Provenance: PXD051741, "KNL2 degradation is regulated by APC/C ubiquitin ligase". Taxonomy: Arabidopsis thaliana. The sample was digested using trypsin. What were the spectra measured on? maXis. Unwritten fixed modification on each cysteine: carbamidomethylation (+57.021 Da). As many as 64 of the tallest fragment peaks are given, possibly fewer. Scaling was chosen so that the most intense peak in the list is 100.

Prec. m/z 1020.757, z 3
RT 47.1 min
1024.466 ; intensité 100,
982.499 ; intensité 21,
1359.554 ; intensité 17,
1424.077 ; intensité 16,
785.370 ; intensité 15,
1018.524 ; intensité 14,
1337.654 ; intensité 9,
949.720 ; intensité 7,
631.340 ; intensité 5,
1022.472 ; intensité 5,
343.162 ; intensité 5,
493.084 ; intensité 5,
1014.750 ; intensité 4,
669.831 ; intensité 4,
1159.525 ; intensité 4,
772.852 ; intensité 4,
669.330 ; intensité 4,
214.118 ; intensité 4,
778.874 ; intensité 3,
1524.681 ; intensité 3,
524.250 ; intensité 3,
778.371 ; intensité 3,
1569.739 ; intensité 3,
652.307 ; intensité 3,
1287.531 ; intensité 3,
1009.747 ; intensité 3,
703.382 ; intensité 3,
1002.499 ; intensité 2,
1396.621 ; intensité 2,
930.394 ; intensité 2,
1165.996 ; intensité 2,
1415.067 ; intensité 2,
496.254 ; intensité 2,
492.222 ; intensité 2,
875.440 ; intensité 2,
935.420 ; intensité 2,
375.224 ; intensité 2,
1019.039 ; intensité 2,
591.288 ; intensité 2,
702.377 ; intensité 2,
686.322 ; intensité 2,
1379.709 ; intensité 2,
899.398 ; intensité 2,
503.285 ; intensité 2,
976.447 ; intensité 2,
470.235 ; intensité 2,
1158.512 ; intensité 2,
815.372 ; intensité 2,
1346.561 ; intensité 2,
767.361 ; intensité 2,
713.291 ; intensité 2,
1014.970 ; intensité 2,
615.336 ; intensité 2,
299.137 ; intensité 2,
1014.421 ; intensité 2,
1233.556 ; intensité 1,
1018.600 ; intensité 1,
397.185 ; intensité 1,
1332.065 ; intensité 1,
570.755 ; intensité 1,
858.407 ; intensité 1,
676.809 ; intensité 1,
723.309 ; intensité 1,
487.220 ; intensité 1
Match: NVEGSNEDEEEEIEEDGEEISEVDHAK, probability 0.60
Observed mass: 3059.249 Da
Ions assigned:
m/z 1359.55: y24++
m/z 1424.08: y25++
m/z 785.37: y7
m/z 949.72: y25+++
m/z 343.16: b3
m/z 1014.75: p-H2O+++
m/z 214.12: b2
m/z 1287.53: y22++
m/z 1166.00: y20++
m/z 1415.07: y25-H2O++
m/z 470.24: y4
m/z 767.36: y7-H2O
m/z 487.22: b5